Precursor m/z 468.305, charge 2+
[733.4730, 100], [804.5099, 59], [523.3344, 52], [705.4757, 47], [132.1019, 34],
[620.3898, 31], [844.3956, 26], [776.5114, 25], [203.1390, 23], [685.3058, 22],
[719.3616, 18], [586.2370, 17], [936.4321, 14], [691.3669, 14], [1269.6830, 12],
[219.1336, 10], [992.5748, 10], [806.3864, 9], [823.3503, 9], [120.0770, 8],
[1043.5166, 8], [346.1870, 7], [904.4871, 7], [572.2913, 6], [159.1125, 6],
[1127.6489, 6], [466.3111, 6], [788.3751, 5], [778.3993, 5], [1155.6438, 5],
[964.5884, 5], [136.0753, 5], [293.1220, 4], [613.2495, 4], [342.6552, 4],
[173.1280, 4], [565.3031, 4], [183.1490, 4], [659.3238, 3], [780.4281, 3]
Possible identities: {"RPLVGPLAL": "almost certain"}
Modifications: none
Molecular formula: C44H78N12O10
Calculated monoisotopic mass: 934.5964 Da
Intensity explained: 58%
Bonds covered: 5 of 8
Source protein: Potassium/sodium hyperpolarization-activated cyclic nucleotide-gated channel 2 (HCN2, Q9UL51)
Taxon: Homo sapiens
Neutral mass: 934.595 Da
Order taken from the database: R1-V4
Annotated peaks:
[733.4730, 100] <b(7)>, [804.5099, 59] <b(8)>, [523.3344, 52] <b(5)>, [705.4757, 47] <a(7)>, [132.1019, 34] <y(1)>,
[620.3898, 31] <b(6)>, [844.3956, 26] <n/a>, [776.5114, 25] <a(8)>, [203.1390, 23] <y(2)>, [685.3058, 22] <n/a>,
[719.3616, 18] <n/a>, [586.2370, 17] <n/a>, [936.4321, 14] <n/a>, [691.3669, 14] <n/a>, [1269.6830, 12] <n/a>,
[219.1336, 10] <n/a>, [992.5748, 10] <n/a>, [806.3864, 9] <n/a>, [823.3503, 9] <n/a>, [120.0770, 8] <n/a>,
[1043.5166, 8] <n/a>, [346.1870, 7] <n/a>, [904.4871, 7] <n/a>, [572.2913, 6] <n/a>, [159.1125, 6] <n/a>,
[1127.6489, 6] <n/a>, [466.3111, 6] <b(4)>, [788.3751, 5] <n/a>, [778.3993, 5] <n/a>, [1155.6438, 5] <n/a>,
[964.5884, 5] <n/a>, [136.0753, 5] <n/a>, [293.1220, 4] <n/a>, [613.2495, 4] <n/a>, [342.6552, 4] <n/a>,
[173.1280, 4] <n/a>, [565.3031, 4] <n/a>, [183.1490, 4] <n/a>, [659.3238, 3] <n/a>, [780.4281, 3] <n/a>

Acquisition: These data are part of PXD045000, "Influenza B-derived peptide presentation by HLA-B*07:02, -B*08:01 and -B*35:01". Sample origin: Homo sapiens. Recorded for this sample: strain: C1R.B*07:02; material: B-lymphoblastoid cells; genotype: transfected with HLA-B*07:02; treatment: uninfected; extract: HLA class I peptides immunopurified with W6/32 antibody; fraction: pool 7. The spectra come from peptides that were not subjected to protease digestion. Measurements were performed with Q Exactive as the instrument.